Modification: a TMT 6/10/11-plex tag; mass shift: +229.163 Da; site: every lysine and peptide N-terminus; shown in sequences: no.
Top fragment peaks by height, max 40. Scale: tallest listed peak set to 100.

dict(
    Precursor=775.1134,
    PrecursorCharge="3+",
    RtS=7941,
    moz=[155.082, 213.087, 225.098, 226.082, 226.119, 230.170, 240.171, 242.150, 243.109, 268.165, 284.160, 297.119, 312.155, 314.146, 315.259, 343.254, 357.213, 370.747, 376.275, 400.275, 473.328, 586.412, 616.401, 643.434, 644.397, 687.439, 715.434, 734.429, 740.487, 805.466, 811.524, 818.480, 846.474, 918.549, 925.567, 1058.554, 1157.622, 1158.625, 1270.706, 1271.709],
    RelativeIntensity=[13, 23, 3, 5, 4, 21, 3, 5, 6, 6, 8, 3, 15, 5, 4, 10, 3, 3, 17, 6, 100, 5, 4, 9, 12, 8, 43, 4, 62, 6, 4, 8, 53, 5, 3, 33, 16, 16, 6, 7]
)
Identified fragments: 376.275: y1; 473.328: y2; 586.412: y3; 643.434: y4; 740.487: y5; 370.747: y5²⁺; 811.524: y6; 925.567: y7; 343.254: b1; 400.275: b2; 644.397: b4; 715.434: b5; 846.474: b6; 1058.554: b8; 1157.622: b9; 1270.706: b10; 315.259: a1; 616.401: a4; 687.439: a5; 818.480: a6; 155.082: GP internal; 213.087: PD internal; 226.119: APG internal; 242.150: IQ internal; 243.109: QN internal; 268.165: PGL internal; 312.155: PDV internal; 314.146: QNA internal; 230.170: cleaved tag; 1158.625: b9 isotope; 1271.709: b10 isotope
Assignment: IGPFAMPDVIQNAPGLPK
ID confidence: 99%
Error: +0.4 ppm | Intensity explained: 93% | Cleavages seen: 15 of 17 | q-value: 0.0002 | Species: Drosophila melanogaster | Precursor neutral mass: 2322.318 Da | Order not shown by the fragments: P3-F4, P7-D8

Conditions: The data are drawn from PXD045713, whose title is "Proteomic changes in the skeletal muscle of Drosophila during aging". The sample comes from Drosophila melanogaster. Recorded for this sample: run type: fraction series; strain: w1118; material: thorax (skeletal muscle), male; mixed conditions: age 1 week and 8 weeks; fraction: 12. The digest was prepared with trypsin. MS instrument: Orbitrap Fusion | fragmentation: HCD.